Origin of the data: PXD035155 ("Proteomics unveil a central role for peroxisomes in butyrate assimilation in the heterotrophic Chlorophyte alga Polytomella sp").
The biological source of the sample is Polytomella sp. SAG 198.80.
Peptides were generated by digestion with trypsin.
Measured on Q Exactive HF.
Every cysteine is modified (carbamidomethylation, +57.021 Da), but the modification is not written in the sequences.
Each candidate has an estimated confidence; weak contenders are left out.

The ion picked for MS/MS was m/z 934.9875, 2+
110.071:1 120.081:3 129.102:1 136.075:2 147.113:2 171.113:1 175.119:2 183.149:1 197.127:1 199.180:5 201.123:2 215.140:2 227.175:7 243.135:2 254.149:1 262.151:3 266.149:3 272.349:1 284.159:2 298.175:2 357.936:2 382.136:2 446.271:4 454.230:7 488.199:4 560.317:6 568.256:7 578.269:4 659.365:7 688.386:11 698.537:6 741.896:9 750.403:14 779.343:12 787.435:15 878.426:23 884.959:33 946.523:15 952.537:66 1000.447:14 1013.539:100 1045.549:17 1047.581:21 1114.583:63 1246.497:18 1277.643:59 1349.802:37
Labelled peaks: 147.11 is y_1 | 446.27 is y_3 | 560.32 is y_4 | 688.39 is y_5 | 787.44 is y_6 | 1013.54 is y_8 | 1114.58 is y_9 | 1277.64 is y_10 | 878.43 is y_14++ | 227.18 is b_2 | 129.10 is y_1-H2O | 199.18 is a_2 | 454.23 is int(PEVQ) | 120.08 is F immonium | 136.08 is Y immonium
Peptide call: LLFSMYTPEVQNWLK (confidence 99%)
Elemental formula: C89H133N19O23S
Error: +3.3 ppm
Matched intensity: 50%
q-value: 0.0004
Measured neutral mass: 1867.960 Da
Order not fixed by the main ion series: F3-M5, P8-E9, W13-L14